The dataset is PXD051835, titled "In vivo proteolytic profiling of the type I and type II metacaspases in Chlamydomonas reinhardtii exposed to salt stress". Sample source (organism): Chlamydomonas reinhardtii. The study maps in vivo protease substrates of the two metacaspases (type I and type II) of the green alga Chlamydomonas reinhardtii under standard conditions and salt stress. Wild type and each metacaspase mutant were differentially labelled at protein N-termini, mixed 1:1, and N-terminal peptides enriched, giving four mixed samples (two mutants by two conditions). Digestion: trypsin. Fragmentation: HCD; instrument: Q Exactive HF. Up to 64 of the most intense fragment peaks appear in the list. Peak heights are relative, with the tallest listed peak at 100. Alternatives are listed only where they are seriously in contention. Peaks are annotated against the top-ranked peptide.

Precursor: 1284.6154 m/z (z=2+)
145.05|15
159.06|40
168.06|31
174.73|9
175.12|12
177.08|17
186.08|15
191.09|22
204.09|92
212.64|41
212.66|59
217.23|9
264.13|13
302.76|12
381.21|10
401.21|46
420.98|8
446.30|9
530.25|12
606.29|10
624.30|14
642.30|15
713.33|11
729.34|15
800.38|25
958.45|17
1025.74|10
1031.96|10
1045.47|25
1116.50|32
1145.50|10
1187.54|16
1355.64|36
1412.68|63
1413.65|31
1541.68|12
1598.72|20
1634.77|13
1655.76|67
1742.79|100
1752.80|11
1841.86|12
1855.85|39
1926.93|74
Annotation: 175.12: y1 | 401.21: y3 | 530.25: y4 | 624.30: b7-H2O | 642.30: b7 | 713.33: b8 | 729.34: y6 | 800.38: y7 | 958.45: y9 | 1045.47: y10 | 1116.50: y11 | 1187.54: y12 | 1355.64: y14 | 1412.68: y15 | 1541.68: y16 | 1598.72: y17 | 1655.76: y18 | 1742.79: y19 | 1855.85: y20 | 1926.93: y21
Likeliest peptide: GDAPTTVALSGGEGPAAASSAAAQEPER, probability 90%
Mods: none
Formula: C105H170N32O43
Error: +2.5 ppm
Bond coverage: 17 of 27
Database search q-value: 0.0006
Precursor neutral mass: 2567.216 Da